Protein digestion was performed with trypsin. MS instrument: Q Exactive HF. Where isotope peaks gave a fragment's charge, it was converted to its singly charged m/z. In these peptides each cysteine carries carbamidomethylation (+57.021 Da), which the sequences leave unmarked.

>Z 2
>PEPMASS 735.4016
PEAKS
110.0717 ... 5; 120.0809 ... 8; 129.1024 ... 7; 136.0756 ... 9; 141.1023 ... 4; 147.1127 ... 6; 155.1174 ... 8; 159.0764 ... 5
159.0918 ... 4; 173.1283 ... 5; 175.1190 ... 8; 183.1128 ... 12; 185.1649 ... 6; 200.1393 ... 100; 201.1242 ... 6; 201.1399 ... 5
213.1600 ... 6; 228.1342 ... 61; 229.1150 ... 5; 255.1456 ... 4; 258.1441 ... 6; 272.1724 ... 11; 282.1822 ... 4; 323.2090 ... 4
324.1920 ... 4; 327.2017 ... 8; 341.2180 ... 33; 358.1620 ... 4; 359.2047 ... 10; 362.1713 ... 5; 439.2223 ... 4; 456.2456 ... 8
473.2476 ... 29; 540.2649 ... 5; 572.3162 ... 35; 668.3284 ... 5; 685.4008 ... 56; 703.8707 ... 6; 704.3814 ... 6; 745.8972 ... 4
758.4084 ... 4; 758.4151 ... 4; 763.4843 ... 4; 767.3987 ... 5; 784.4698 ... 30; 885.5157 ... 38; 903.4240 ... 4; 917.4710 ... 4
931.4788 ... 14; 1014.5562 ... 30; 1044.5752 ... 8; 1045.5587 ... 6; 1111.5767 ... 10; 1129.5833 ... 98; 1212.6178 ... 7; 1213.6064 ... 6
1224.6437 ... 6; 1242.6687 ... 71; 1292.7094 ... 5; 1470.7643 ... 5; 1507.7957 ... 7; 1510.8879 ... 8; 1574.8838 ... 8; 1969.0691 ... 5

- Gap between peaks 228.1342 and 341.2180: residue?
  Observed 113.0838, residue mass 113.0841, matched to leucine or isoleucine (L/I).

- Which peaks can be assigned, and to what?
  173.13 (int TV-CO), 175.12 (y1), 183.11 (int TV-H2O), 185.16 (int VL-CO), 200.14 (a2), 201.12 (int TV), 213.16 (int VL), 228.13 (b2), 255.15 (y2-NH3), 272.17 (y2), 323.21 (b3-H2O), 324.19 (b3-NH3), 327.20 (int LVN), 341.22 (b3), 358.16 (int LDE), 359.20 (y3), 439.22 (b4-NH3), 456.25 (b4), 473.25 (y4), 572.32 (y5), 668.33 (b6-H2O), 685.40 (y6), 767.40 (b7-H2O), 784.47 (y7), 885.52 (y8), 1014.56 (y9), 1111.58 (y10-H2O), 1129.58 (y10), 1242.67 (y11)

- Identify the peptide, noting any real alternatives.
  NLLDETVLVNSPR
Match probability: 0.99
Other possibilities: none in contention

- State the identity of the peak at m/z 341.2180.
  The ion observed at m/z 341.2180 is b3. It represents the first 3 residues (NLL), charge 1+.

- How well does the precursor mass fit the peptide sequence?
  The error is +0.1 ppm, given a calculated m/z of 735.4016.

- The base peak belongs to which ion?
  The ion observed at m/z 200.1393 is a2. It represents the first 2 residues (NL), charge 1+, minus CO.